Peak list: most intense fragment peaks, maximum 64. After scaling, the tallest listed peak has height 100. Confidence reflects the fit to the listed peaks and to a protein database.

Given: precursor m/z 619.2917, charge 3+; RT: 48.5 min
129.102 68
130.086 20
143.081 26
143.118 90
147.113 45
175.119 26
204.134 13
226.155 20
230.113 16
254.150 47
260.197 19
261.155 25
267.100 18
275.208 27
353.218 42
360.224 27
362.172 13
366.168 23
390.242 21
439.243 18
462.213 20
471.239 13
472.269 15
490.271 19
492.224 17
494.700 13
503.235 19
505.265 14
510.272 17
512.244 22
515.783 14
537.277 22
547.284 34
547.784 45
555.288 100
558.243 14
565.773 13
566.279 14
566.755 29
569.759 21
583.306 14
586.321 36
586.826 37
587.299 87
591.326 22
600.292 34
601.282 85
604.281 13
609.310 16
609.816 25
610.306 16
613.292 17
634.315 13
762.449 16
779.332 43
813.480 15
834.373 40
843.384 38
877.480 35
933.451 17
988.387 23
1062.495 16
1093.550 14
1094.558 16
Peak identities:
147.113: y1 +K
275.208: y2 +K
390.242: y3 +D
505.265: y4 +D
834.373: y7 +DVD
933.451: y8 +V
1062.495: y9 +E
779.332: y14++
843.384: y15++ +K
362.172: b6++
462.213: b8++ +AE
129.102: y1-H2O
130.086: y1-NH3
503.235: b9-NH3++
143.118: a1
613.292: precursor-H2O+++
Peptide call: (cam)-IKDGDHAEVDVDDDKK
Estimated confidence: fair
Other candidates: IK(cam)DGDHAEVDVDDDKK (speculative)
Same sequence; the site is what is uncertain.

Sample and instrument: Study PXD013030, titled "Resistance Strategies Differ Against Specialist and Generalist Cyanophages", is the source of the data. Recorded for this sample: organism: Synechococcus; treatment: uninfected. Proteolytic enzyme: trypsin. Tandem mass spectra were obtained on Q Exactive by means of HCD fragmentation.